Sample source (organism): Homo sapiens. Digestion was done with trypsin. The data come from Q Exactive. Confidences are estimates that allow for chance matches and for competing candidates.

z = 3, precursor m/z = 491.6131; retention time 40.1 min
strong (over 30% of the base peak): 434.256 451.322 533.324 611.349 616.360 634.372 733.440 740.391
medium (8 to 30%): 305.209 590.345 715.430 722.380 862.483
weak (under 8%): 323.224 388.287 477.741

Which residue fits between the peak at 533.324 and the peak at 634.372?
They sit 101.048 apart, and that matches threonine (T) (residue mass 101.048).

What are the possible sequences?
[TMTpro]-EVTVEC[Carbamidomethyl]K[TMTpro] - 99%

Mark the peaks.
434.26 -> b1; 451.32 -> y1; 533.32 -> b2; 611.35 -> y2; 616.36 -> b3-H2O; 634.37 -> b3; 715.43 -> b4-H2O; 722.38 -> y3-H2O; 733.44 -> b4; 740.39 -> y3; 862.48 -> b5

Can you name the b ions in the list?
b1, b2, b3, b4 and b5.